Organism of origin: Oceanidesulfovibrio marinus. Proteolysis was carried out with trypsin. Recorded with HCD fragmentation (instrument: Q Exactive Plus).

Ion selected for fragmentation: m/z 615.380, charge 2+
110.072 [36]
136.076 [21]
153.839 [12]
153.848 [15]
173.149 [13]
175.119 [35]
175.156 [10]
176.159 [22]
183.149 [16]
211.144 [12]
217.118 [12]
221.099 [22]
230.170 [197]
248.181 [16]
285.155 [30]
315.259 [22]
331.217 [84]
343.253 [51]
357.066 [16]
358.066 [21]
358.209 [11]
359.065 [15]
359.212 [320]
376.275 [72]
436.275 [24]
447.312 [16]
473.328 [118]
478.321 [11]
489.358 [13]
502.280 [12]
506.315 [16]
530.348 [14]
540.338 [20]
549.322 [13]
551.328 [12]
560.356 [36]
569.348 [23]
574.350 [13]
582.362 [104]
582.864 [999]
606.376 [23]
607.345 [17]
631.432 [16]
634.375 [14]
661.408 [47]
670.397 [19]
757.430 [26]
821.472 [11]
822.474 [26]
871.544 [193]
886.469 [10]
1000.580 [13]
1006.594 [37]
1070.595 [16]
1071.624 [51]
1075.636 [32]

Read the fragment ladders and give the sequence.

The uncharged mass of the precursor at m/z 615.380 (2+) is 1228.745 Da.

y series | from C-terminus | start H2O + H+ (19.018):
y1 376.275: +357.257 = K(+229.16)
y2 473.328: +97.053 = P
y3 560.356: +87.028 = S
y4 661.408: +101.052 = T
y6 871.544: +210.136 = perhaps L/I + P (order unknown)
The last y ion falls 358.21 short of MH+, which corresponds to E with the terminal +229.16

b ions read from the N-terminal end; the starting point is a proton (1.007):
b1 359.212: +358.205 = E with the terminal +229.16
b3 569.348: +210.136 = perhaps L/I + P (order unknown)
b4 670.397: +101.049 = T
b5 757.430: +87.033 = S
From the final b ion to the full peptide (MH+, water subtracted): 454.31 = perhaps K(+229.16) + P (order unknown)

These singly charged ions give only part of the sequence: (tmt)-E{210.136}TSPK(tmt).

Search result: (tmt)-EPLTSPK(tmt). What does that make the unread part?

PL weighs 210.137, for the gap of 210.136.
Calculated mass 1228.743 Da; observed 1228.745 Da.

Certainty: 98%
Peak annotations: {"230.170": "whole tag", "331.217": "a(1)", "359.212": "b(1)", "376.275": "y(1)", "436.275": "y(6)²⁺", "473.328": "y(2)", "560.356": "y(3)", "569.348": "b(3)", "606.376": "precursor-H2O²⁺", "661.408": "y(4)", "670.397": "b(4)", "757.430": "b(5)", "871.544": "y(6)"}